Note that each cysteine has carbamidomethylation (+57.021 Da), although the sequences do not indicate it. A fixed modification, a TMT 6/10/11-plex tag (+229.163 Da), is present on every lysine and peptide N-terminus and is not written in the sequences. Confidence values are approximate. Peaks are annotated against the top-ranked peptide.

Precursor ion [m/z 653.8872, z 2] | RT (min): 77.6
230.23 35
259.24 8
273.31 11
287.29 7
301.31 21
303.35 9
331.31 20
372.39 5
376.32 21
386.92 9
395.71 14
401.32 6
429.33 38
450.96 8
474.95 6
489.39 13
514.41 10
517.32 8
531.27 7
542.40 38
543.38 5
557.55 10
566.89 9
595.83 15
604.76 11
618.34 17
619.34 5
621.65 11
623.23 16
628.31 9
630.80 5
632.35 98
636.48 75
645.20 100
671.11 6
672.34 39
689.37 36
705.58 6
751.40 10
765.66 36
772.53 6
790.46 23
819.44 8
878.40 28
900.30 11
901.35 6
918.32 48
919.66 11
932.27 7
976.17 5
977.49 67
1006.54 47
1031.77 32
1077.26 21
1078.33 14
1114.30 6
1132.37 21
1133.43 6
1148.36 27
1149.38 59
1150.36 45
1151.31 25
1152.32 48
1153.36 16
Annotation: y4+ 517.32 | y5+ 618.34 | y6+ 765.66 | y7+ 878.40 | y8+ 1006.54 | b1+ 301.31 | b2+ 429.33 | b3+ 542.40 | b4+ 689.37 | b5+ 790.46 | b6+ 918.32 | b7+ 1031.77 | y3-NH3+ 372.39 | b5-H2O+ 772.53 | a1+ 273.31 | a2+ 401.32 | a3+ 514.41 | precursor-H2O++ 645.20 | b3+ iso1 543.38 | y5+ iso1 619.34
Possible peptides:
1. AQLFTQITR (prob. 0.99)
Precursor mass error: -0.7 ppm; Share of listed intensity explained: 37%; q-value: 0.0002; Protein match: Importin-13 (IPO13, O94829); Location: 103-111; Neutral mass: 1305.760 Da; Order not shown by the fragments: T8-R9

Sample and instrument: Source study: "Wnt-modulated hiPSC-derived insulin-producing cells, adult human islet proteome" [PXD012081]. Sample source (organism): Homo sapiens. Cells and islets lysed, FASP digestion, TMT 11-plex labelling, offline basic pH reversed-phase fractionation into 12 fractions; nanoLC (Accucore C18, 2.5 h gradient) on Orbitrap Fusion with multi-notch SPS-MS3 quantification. Experimental condition: run type: fraction series; material: hiPSC-derived pancreatic endocrine cells and adult pancreatic islets (mixed in TMT pool); extract: basic pH reversed-phase peptide fraction. Enzymatic digestion was performed using trypsin. Mass spectrometer: Orbitrap Fusion. Fragmentation method: CID. Low-resolution MS/MS; allow 0.5 m/z on fragment masses.